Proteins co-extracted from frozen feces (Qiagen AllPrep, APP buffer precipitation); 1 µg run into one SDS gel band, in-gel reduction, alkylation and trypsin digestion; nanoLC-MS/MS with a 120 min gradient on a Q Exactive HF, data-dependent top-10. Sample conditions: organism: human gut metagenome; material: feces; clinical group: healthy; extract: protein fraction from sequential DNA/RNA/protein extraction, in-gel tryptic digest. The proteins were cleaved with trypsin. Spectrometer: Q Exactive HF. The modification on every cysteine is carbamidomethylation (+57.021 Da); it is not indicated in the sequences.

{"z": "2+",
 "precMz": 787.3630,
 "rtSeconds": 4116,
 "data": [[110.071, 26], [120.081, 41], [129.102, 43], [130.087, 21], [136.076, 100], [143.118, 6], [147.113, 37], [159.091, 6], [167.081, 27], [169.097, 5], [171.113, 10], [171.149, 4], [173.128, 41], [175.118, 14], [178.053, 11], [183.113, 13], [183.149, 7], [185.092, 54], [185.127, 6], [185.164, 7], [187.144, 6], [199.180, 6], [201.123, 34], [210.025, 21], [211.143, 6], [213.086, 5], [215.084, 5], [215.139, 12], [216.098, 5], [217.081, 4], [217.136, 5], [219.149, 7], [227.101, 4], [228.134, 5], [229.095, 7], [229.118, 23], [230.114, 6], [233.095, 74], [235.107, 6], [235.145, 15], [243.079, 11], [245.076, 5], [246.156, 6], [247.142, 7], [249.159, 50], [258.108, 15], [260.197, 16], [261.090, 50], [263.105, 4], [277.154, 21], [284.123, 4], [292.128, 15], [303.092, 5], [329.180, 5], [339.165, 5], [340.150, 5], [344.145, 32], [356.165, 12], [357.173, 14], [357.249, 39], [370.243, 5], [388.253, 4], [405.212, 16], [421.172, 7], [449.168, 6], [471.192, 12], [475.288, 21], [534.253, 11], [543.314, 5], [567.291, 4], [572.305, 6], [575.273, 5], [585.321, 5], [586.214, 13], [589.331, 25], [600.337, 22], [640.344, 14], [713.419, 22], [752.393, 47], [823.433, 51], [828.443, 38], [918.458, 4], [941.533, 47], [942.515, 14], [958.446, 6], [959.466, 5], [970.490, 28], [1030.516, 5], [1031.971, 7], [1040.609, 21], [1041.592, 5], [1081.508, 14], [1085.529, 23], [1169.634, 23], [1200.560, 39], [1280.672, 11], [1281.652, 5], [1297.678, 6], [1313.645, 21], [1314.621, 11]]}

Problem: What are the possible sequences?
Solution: {"EMLDDFAYNSQLK": "secure"}

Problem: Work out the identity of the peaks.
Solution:
- 147.11: y1 +K
- 260.20: y2 +L
- 388.25: y3 +Q
- 475.29: y4 +S
- 589.33: y5 +N
- 752.39: y6 +Y
- 823.43: y7 +A
- 970.49: y8 +F
- 1085.53: y9 +D
- 1200.56: y10 +D
- 1313.65: y11 +L
- 261.09: b2 +EM
- 129.10: y1-H2O
- 130.09: y1-NH3
- 370.24: y3-H2O
- 572.31: y5-NH3
- 243.08: b2-H2O
- 356.17: b3-H2O
- 471.19: b4-H2O
- 586.21: b5-H2O
- 233.10: a2
- 329.18: int. SQL
- 344.15: int. LDD
- 449.17: int. DDFA
- 120.08: imm. F
- 136.08: imm. Y

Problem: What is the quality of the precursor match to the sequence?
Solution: Calculation gives m/z 787.3638, hence an error of -1.0 ppm.

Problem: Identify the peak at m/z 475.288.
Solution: Peak at m/z 475.288, assigned y4: the last 4 residues (SQLK), charge 1+.

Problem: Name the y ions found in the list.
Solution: y1, y2, y3, y4, y5, y6, y7, y8, y9, y10 and y11.